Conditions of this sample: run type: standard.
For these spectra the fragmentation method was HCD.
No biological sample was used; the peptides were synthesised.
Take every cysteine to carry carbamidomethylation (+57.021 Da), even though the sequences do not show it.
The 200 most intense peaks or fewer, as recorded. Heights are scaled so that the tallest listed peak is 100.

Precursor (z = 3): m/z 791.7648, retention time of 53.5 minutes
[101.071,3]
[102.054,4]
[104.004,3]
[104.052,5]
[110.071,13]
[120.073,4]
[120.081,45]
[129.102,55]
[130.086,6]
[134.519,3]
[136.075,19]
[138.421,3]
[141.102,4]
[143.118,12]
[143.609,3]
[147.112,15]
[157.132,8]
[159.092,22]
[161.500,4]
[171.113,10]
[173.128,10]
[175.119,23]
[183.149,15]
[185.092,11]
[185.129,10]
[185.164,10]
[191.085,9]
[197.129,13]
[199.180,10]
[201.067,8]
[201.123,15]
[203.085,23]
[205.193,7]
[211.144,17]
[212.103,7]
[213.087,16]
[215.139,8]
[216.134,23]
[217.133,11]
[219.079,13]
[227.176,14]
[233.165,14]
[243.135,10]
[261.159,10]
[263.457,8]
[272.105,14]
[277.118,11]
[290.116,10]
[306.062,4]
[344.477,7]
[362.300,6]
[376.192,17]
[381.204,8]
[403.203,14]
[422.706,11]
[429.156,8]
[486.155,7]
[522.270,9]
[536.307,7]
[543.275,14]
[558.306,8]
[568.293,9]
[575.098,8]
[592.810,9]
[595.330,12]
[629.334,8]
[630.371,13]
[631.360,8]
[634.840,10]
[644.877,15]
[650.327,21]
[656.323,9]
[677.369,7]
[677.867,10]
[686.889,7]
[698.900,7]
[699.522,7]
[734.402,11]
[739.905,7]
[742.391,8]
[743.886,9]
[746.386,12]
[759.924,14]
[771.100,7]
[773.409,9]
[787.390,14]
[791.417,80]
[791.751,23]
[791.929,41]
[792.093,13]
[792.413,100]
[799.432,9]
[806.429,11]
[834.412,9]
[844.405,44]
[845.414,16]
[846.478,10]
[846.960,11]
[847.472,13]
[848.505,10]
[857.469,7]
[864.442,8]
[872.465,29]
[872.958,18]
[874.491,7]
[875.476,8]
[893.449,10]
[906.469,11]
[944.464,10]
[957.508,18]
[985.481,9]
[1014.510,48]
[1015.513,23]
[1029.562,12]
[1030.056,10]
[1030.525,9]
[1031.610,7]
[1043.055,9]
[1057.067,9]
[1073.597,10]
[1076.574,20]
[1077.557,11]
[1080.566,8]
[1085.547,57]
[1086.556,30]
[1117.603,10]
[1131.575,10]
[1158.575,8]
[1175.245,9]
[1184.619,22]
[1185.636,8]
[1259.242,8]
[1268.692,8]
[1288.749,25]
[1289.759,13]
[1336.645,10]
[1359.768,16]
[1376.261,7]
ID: MAISKVFELGLVAGLGHQEFAR
Confidence: 99%
Close rivals: none found
Chemical formula: C108H173N29O29S | Calculated mass: 2372.2675 Da | Precursor mass error: +2.1 ppm | Share of listed intensity explained: 42% | Cleavages seen: 16 of 21 | Order not shown by the fragments: M1-A2, K5-V6, F7-E8, E19-A21
Interpreted peaks:
101.071  immonium Q
102.054  immonium E
104.052  immonium M
110.071  immonium H
120.081  immonium F
143.118  internal LG-CO
157.132  internal AI-CO
171.113  internal LG
173.128  internal IS-CO
175.119  y1
185.129  internal AI
201.123  internal IS
203.085  b2
215.139  internal EL-CO
216.134  internal SK
243.135  internal EL
277.118  internal FE
376.192  y3-NH3
403.203  b4
422.706  y7²⁺
522.270  y4
543.275  y10²⁺
592.810  y11²⁺
595.330  b11²⁺
630.371  b6
644.877  b12²⁺
650.327  y5
677.867  y13²⁺
734.402  y14²⁺
787.390  y6
844.405  y7
845.414  y7 isotope
872.465  y16²⁺
906.469  b8
957.508  y8
1014.510  y9
1015.513  y9 isotope
1029.562  y19²⁺
1030.056  y19²⁺ isotope
1076.574  b10
1085.547  y10
1086.556  y10 isotope
1184.619  y11
1288.749  b12
1289.759  b12 isotope
1359.768  b13